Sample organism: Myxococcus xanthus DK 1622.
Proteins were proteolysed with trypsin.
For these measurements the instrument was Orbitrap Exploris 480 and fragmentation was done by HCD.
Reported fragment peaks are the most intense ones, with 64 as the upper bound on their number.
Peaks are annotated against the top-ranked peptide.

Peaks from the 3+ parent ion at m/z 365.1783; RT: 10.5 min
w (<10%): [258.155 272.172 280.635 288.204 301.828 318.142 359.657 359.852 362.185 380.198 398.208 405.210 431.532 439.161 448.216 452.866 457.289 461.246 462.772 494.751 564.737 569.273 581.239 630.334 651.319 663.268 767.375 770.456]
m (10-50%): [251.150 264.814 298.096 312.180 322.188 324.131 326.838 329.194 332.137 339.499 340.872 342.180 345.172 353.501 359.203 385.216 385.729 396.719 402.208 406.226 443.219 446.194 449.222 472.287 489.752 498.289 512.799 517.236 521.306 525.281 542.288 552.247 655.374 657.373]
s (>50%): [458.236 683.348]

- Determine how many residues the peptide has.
  Length: 9 residues.

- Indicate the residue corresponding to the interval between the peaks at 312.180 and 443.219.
  Taking the difference yields 131.039, in agreement with methionine (M), residue mass 131.040.

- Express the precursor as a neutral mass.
  The neutral mass is 1092.513 Da, from (m/z − 1.00728) × 3.

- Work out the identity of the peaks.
  312.180: y2 +HR, 443.219: y3 +M, 542.288: y4 +V, 655.374: y5 +L, 396.719: y6++ +H, 264.814: y6+++, 461.246: y7++ +E, 489.752: y8++ +G, 326.838: y8+++, 439.161: b4, 552.247: b5 +L, 651.319: b6 +V, 324.131: internal-GEH, 362.185: internal-EHL-H2O, 380.198: internal-EHL

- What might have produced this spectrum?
  DGEHLVMHR [confident]